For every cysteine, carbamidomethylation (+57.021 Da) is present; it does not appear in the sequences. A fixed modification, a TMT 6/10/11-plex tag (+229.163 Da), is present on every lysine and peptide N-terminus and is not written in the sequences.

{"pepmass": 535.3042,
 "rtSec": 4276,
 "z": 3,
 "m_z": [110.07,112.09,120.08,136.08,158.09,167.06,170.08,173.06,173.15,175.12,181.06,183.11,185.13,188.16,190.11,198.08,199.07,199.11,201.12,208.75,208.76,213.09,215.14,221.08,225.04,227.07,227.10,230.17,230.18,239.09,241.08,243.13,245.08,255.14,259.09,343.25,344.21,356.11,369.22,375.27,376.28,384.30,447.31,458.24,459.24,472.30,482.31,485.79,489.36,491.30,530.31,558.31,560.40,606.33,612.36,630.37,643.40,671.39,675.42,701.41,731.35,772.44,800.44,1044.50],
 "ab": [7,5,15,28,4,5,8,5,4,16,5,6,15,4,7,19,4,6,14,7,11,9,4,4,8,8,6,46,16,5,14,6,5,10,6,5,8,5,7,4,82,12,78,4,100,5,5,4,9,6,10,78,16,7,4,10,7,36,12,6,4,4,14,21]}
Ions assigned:
376.28  y1 +K
447.31  y2 +A
560.40  y3 +L
675.42  y4 +D
344.21  b1 +N
459.24  b2 +D
558.31  b3 +V
671.39  b4 +I
800.44  b5 +E
1044.50  b7 +ED
530.31  a3
643.40  a4
772.44  a5
185.13  internal LA
215.14  internal IE-CO
227.07  internal ED-H2O
241.08  internal EE-H2O
243.13  internal IE
245.08  internal ED
259.09  internal EE
230.17  cleaved tag
Possible peptides:
* NDVIEEDLAK: 99%
Mods: only the fixed ones | Elemental formula: C64[13C]8H120N14[15N]2O24 | Theoretical neutral mass: 1602.8870 Da | Explained intensity: 63% | Cleavages seen: 9 of 9 | From protein: PAN2-PAN3 deadenylation complex subunit PAN3 (PAN3, Q58A45) | Position in protein: 764-773 | Neutral mass: 1602.891 Da

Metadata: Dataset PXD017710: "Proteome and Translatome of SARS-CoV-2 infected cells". Sampled organism(s): Homo sapiens. Protein cleavage by trypsin. MS/MS on Q Exactive HF, fragmentation by HCD.